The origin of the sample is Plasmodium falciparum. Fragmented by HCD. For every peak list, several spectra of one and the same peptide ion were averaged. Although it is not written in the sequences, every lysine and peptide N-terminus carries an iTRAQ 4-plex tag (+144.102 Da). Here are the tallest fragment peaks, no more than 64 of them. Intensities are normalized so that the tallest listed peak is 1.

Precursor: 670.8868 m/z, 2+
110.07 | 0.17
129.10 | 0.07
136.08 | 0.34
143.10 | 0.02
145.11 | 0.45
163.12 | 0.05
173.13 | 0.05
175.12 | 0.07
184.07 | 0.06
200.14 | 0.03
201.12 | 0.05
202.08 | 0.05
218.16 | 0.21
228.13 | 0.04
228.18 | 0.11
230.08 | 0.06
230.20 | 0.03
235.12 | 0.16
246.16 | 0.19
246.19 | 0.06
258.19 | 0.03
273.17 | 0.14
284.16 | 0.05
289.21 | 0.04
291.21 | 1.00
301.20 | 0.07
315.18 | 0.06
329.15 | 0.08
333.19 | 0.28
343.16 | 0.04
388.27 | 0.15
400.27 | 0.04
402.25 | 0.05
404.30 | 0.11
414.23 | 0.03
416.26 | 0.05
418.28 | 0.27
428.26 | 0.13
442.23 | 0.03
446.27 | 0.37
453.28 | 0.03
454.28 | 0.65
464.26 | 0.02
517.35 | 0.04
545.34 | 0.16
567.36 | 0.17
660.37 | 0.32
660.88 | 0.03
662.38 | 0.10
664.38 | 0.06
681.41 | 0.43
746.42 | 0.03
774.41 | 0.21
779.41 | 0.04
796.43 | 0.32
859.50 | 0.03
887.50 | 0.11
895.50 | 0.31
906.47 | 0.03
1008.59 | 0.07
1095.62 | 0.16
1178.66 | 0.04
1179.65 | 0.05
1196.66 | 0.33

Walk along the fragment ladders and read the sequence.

Precursor m/z = 670.8868, charge = 2+, neutral mass = 1339.759 Da.

y series (read from the C-terminus; start 19.018, water plus a proton):
y1 291.21: +272.19 = K(+144.10)
y2 454.28: +163.07 = Y
y3 567.36: +113.08 = L/I
y4 681.41: +114.05 = N
y5 796.43: +115.02 = D
y6 895.50: +99.07 = V
y7 1008.59: +113.09 = L/I
y8 1095.62: +87.03 = S
From the final y ion to the whole peptide (MH+): 245.15 = T with the terminal +144.10

b series from the N-terminal end, starting value H+ (1.007):
b1 246.16: +245.15 = T with the terminal +144.10
b2 333.19: +87.03 = S
b3 446.27: +113.08 = L/I
b4 545.34: +99.07 = V
b5 660.37: +115.03 = D
b6 774.41: +114.04 = N
b7 887.50: +113.09 = L/I
Between the last b ion and the whole peptide (MH+ - H2O): 435.26 = perhaps K(+144.10) + Y (order unknown)

The matched peptide reads TSIVDNLYK and has a calculated mass of 1339.759 Da. Caveat: nothing in these steps tells L from I.

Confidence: 99%
Assigned peaks:
immonium Y 136.08
intact tag 145.11
SI-CO internal 173.13
NL-CO internal 200.14
SI internal 201.12
DN-CO internal 202.08
a1+ 218.16
NL internal 228.13
DN internal 230.08
b1+ 246.16
y1+ 291.21
b2-H2O+ 315.18
VDN internal 329.15
b2+ 333.19
DNL internal 343.16
a3+ 418.28
b3-H2O+ 428.26
IVDN internal 442.23
b3+ 446.27
y2+ 454.28
a4+ 517.35
b4+ 545.34
y3+ 567.36
b5+ 660.37
y4-NH3+ 664.38
y4+ 681.41
a6+ 746.42
b6+ 774.41
y5-NH3+ 779.41
y5+ 796.43
a7+ 859.50
b7+ 887.50
y6+ 895.50
y7+ 1008.59
y8+ 1095.62